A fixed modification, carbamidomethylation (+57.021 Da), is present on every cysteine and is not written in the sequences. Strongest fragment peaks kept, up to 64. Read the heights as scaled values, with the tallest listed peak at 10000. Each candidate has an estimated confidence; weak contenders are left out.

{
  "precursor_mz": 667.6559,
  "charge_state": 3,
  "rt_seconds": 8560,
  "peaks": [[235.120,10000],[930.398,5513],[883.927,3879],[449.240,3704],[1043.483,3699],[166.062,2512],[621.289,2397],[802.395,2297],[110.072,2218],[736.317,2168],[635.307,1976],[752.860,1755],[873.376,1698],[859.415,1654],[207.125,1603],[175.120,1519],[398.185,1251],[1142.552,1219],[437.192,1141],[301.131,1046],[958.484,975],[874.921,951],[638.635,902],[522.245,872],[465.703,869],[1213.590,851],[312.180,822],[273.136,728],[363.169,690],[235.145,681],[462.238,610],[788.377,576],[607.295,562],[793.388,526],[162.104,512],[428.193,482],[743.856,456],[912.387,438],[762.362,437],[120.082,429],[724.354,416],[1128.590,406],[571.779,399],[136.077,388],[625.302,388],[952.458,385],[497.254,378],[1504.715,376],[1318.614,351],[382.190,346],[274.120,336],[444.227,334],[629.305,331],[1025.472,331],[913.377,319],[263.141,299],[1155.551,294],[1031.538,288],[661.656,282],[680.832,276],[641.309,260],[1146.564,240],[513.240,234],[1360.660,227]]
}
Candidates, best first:
1. PHYVGSFAVLGHDGDHHR [99%]
Precursor error: +2.9 ppm | Protein: Monophenol monooxygenase protein (RHE_PD00076, Q8KIL0) | Organism: Rhizobium etli | Measured neutral mass: 1999.946 Da
Explained peaks: 110.072 is imm. H | 120.082 is imm. F | 136.077 is imm. Y | 175.120 is y1 | 207.125 is a2 | 235.120 is b2 | 235.145 is internal-YV-CO | 263.141 is internal-YV | 273.136 is internal-HY-CO | 274.120 is y4-NH3++ | 301.131 is internal-HY | 312.180 is y2 | 363.169 is internal-GSFA | 398.185 is b3 | 437.192 is y7++ | 449.240 is y3 | 465.703 is y8++ | 497.254 is b4 | 513.240 is y9-H2O++ | 522.245 is y9++ | 571.779 is y10++ | 607.295 is y11++ | 621.289 is y5 | 635.307 is y17+++ | 641.309 is b6 | 661.656 is p-H2O+++ | 680.832 is y12++ | 724.354 is y13++ | 736.317 is y6 | 743.856 is y14-H2O++ | 752.860 is y14++ | 788.377 is b7 | 793.388 is y15-H2O++ | 802.395 is y15++ | 859.415 is b8 | 873.376 is y7 | 874.921 is y16-H2O++ | 883.927 is y16++ | 912.387 is y8-H2O | 913.377 is y8-NH3 | 930.398 is y8 | 952.458 is y17++ | 958.484 is b9 | 1025.472 is y9-H2O | 1043.483 is y9 | 1128.590 is b11 | 1142.552 is y10 | 1213.590 is y11 | 1360.660 is y12 | 1504.715 is y14

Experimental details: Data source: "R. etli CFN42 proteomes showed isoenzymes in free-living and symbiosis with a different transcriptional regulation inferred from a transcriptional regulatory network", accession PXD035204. The sample analysed here came from Rhizobium etli CFN 42. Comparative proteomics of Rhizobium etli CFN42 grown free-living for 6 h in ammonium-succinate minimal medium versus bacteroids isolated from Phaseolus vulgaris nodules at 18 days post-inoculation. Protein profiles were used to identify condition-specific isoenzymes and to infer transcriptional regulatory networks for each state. Sample conditions: strain: CFN42; material: bacteroids from root nodules; setting: symbiosis with Phaseolus vulgaris; time: 18 days post-inoculation. Enzyme used for proteolysis: trypsin. Fragmentation was carried out by HCD, with LTQ as the instrument.